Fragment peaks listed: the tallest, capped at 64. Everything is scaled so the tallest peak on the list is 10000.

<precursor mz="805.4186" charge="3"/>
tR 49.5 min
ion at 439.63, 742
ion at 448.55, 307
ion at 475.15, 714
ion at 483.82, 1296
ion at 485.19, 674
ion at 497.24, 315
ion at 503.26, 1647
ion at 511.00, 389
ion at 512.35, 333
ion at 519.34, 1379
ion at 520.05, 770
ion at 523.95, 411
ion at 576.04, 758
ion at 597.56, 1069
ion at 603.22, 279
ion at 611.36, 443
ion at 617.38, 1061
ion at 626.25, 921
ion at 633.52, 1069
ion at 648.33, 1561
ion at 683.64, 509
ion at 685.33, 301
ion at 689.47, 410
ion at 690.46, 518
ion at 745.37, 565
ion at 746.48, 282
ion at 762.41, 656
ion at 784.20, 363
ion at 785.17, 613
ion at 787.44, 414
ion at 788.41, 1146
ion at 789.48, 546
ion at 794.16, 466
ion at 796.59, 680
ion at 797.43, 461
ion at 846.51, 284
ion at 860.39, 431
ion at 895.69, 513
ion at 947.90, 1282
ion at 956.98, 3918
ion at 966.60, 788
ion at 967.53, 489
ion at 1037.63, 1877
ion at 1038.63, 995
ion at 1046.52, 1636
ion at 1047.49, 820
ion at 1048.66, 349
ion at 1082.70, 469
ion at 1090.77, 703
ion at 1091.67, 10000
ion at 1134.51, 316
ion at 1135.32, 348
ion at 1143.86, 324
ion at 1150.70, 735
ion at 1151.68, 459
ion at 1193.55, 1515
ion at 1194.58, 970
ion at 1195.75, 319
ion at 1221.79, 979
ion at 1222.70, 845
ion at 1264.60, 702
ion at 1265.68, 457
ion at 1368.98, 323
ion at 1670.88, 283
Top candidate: RIINEPTAAALAFGEDKNPGDSK
How sure: 0.99
Molecular formula: C104H168N30O36 | Theoretical neutral mass: 2413.2238 Da | Error: +4.2 ppm | Cleavages seen: 13 of 22 | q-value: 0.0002 | Protein match: Chaperone protein DnaK (dnaK, A0A1E7YMD0) | Residues: 167-189 | Neutral mass: 2413.234 Da
Ion assignments:
b18++	956.98
b10+	1037.63
y5+	503.26
y10+	1046.52
y11+	1193.55
b10++	519.34
b9++ or y14+++	483.82
b18-H2O++ or b18-NH3++	947.90
y11++	597.56
y6+	617.38
b10+ iso1	1038.63
b12+	1221.79
y11+ iso1	1194.58
b12+ iso1	1222.70
y10+ iso1	1047.49
b9+	966.60
b11++	576.04
b11+	1150.70
y12+	1264.60
y5-H2O+	485.19
y7+	745.37
b8+	895.69
b9+ iso1	967.53
b11+ iso1	1151.68
y12+ iso1	1265.68
b12++	611.36
y8+	860.39
y10++	523.95
b22++	1134.51
b4+	497.24
y17++	846.51
y7+ iso1	746.48

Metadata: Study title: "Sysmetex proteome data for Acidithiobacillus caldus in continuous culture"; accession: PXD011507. Organism of origin: Acidithiobacillus caldus. Recorded for this sample: strain: DSM 8584; genome: GCF_000175575.2; setting: axenic continuous culture, 38 °C; medium: Mackintosh basal salt medium with 5 mM potassium tetrathionate, pH 2.0. The proteins underwent trypsin digestion. Measured on LTQ Orbitrap Elite (CID). Fragments were measured at unit resolution, so match them within 0.5 m/z.